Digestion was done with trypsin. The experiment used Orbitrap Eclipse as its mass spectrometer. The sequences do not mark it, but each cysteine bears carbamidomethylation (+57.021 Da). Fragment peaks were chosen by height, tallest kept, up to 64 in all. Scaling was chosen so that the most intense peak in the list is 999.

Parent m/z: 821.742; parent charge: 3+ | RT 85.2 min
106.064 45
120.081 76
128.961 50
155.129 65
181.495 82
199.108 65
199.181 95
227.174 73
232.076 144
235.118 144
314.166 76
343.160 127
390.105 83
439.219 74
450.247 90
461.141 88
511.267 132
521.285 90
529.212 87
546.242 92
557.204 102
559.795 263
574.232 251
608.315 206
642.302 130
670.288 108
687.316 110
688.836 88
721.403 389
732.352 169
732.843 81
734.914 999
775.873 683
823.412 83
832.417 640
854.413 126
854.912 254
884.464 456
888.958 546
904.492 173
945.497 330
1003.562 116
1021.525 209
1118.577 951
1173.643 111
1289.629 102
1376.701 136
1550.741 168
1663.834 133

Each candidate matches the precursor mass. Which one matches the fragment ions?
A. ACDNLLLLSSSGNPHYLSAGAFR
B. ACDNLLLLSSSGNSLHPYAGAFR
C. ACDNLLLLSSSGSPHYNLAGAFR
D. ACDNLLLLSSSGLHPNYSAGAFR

A, sequence ACDNLLLLSSSGNPHYLSAGAFR. Matched b and y fragment ions: 22 for A, 17 for B, 15 for C and 16 for D.

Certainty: very high, 99%
Peak labels:
- 1118.58: y10
- 775.87: y15++
- 832.42: y16++
- 888.96: y17++
- 884.46: y8
- 721.40: y7
- 945.50: y18++
- 559.80: y10++
- 574.23: b5
- 1021.53: y9
- 608.32: y6
- 732.35: y14++
- 1550.74: y15
- 235.12: int PH
- 232.08: b2
- 1663.83: y16
- 511.27: y9++
- 343.16: int DNL
- 687.32: b6
- 670.29: b6-NH3
- 557.20: b5-NH3
- 1289.63: y12
- 199.18: int LL-CO
- 450.25: y4
- 521.29: y5
- 688.84: y13++
- 461.14: b4
- 823.41: y16-H2O++
- 120.08: imm. F
- 227.17: int LL